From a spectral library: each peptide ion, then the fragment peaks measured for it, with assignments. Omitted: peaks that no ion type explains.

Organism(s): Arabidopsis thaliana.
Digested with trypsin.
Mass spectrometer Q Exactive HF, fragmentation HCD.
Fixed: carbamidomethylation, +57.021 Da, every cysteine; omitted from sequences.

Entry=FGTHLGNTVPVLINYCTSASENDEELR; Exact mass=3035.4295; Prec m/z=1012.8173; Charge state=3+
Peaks
120.081[11] [imm F] / 133.043[10] [imm C(cam)] /
136.076[23] [imm Y] / 169.133[18] [internal VP-CO] /
175.119[18] [y1+] / 197.129[41] [internal VP] /
228.134[10] [internal IN] / 288.202[18] [y2+] /
310.212[47] [internal PVL] / 341.219[9] [internal LIN] /
417.246[13] [y3+] / 512.765[13] [b10++] /
537.341[14] [internal PVLIN] / 546.290[16] [y4+] /
556.289[13] [b5+] / 562.301[18] [b11++] /
618.841[18] [b12++] / 661.316[11] [y5+] /
775.363[26] [y6+] / 813.941[16] [b15++] /
828.400[12] [b8+] / 904.402[26] [y7+] /
909.454[42] [b9-H2O+] / 927.469[100] [b9+] /
991.433[75] [y8+] / 1055.495[9] [y18++] /
1062.473[37] [y9+] / 1123.583[32] [b11+] /
1149.504[48] [y10+] / 1236.673[25] [b12+] /
1250.550[45] [y11+] / 1349.760[17] [b13+] /
1410.573[35] [y12+] / 1463.806[10] [b14+] /
1573.647[17] [y13+] / 1687.676[20] [y14+]
END
Estimated probability: 99%

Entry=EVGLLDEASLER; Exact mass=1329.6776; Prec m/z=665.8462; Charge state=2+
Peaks
102.055[5] [a1+] / 143.118[13] [internal GL-CO] /
171.113[10] [internal GL] / 175.119[13] [y1+] /
201.123[73] [a2+] / 211.108[25] [b2-H2O+] /
215.139[6] [internal LE-CO] / 229.118[25] [b2+] /
243.134[11] [internal LE] / 268.130[14] [b3-H2O+] /
270.181[4] [internal VGL] / 284.197[6] [internal GLL] /
286.139[33] [b3+] / 304.162[6] [y2+] /
371.229[15] [a4+] / 381.213[33] [b4-H2O+] /
399.224[16] [b4+] / 417.247[6] [y3+] /
494.299[5] [b5-H2O+] / 504.279[18] [y4+] /
575.315[27] [y5+] / 686.346[4] [y6-H2O+] /
704.358[36] [y6+] / 801.372[4] [y7-H2O+] /
819.385[100] [y7+] / 932.468[90] [y8+] /
1045.547[8] [y9+] / 1102.573[54] [y10+]
END
Estimated probability: 99%

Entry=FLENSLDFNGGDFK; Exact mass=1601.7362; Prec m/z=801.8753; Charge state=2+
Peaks
120.081[64] [imm F] / 129.102[5] [y1-H2O+] /
130.086[2] [y1-NH3+] / 147.113[5] [y1+] /
201.123[2] [internal SL] / 202.082[2] [internal NS] /
216.099[2] [internal EN-CO] / 226.081[5] [internal EN-H2O] /
233.165[100] [a2+] / 243.133[7] [internal LE] /
244.092[6] [internal EN] / 261.160[52] [b2+] /
276.170[2] [y2-H2O+] / 294.181[16] [y2+] /
313.115[7] [internal ENS-H2O] / 331.124[4] [internal ENS] /
357.175[4] [internal LEN] / 390.205[11] [b3+] /
409.213[3] [y3+] / 444.210[2] [internal LENS] /
504.248[4] [b4+] / 523.251[19] [y5+] /
573.269[2] [b5-H2O+] / 574.252[2] [b5-NH3+] /
591.277[5] [b5+] / 620.271[2] [y6-NH3+] /
637.291[17] [y6+] / 784.361[28] [y7+] /
899.390[46] [y8+] / 1012.473[24] [y9+] /
1099.508[22] [y10+] / 1196.518[5] [y11-NH3+] /
1213.548[27] [y11+] / 1324.583[7] [y12-H2O+] /
1325.574[12] [y12-NH3+] / 1342.591[25] [y12+]
END
Estimated probability: 99%

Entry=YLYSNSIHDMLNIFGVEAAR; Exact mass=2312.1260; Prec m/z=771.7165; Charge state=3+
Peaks
120.081[21] [imm F] / 136.076[100] [imm Y] /
175.119[22] [y1+] / 249.160[77] [a2+] /
277.156[42] [b2+] / 317.194[6] [y3+] /
338.180[6] [internal SIH] / 446.234[8] [y4+] /
545.308[7] [y5+] / 602.325[74] [y6+] /
749.394[83] [y7+] / 774.364[10] [b13-NH3++] /
862.471[7] [y8+] / 976.521[15] [y9+] /
1018.999[28] [y18++] / 1224.541[5] [b10+] /
1335.672[7] [y12+] / 1451.649[7] [b12+]
END
Estimated probability: 99%

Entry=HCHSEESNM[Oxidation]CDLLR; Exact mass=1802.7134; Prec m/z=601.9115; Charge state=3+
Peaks
102.055[8] [imm E] / 104.054[14] [imm M] /
110.072[62] [imm H] / 175.119[66] [y1+] /
261.598[8] [b4++] / 288.203[29] [y2+] /
298.098[33] [b2+] / 390.640[36] [b6++] /
401.286[53] [y3+] / 412.199[9] [y6++] /
417.149[11] [b3-H2O+] / 425.150[9] [b7-H2O++] /
434.154[14] [b7++] / 482.665[7] [b8-NH3++] /
491.177[13] [b8++] / 516.315[72] [y4+] /
651.230[11] [b5+] / 676.345[100] [y5+] /
780.275[16] [b6+] / 823.380[27] [y6+]
END
Estimated probability: 99%